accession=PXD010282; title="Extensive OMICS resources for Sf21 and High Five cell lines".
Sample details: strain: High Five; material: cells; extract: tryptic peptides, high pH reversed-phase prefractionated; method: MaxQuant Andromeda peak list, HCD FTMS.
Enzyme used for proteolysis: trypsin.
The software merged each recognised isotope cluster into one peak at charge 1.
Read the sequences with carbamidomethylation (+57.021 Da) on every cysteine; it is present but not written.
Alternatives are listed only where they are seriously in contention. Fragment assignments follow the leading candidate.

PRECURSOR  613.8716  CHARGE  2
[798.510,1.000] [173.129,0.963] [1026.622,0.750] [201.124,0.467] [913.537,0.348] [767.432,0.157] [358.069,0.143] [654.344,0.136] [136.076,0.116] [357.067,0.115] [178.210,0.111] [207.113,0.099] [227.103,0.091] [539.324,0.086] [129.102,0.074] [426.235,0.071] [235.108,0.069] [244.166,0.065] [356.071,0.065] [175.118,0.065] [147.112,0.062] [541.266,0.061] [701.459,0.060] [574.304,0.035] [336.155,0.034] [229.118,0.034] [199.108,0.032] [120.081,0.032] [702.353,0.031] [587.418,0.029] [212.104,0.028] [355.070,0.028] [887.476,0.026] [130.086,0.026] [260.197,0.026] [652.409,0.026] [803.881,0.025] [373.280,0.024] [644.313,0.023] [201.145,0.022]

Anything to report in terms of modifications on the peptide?
No modification to report.

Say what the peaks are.
y1-H2O = 129.102 | y1-NH3 = 130.086 | y1 = 147.112 | a2 = 173.129 | b2 = 201.124 | int(PN) = 212.104 | int(LD) = 229.118 | y2 = 260.197 | y3 = 373.280 | int(PNTL) = 426.235 | int(PNTLI) = 539.324 | y5 = 587.418 | int(PNTLII) = 652.409 | y6 = 701.459 | y7 = 798.510 | y8 = 913.537 | y9 = 1026.622

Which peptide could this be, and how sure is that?
TVLDPNTLIIK - 99%

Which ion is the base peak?
That's y7 at m/z 798.510, in other words the last 7 residues (PNTLIIK), charge 1+.

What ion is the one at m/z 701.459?
That's y6 at m/z 701.459, in other words the last 6 residues (NTLIIK), charge 1+.

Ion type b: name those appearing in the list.
b2.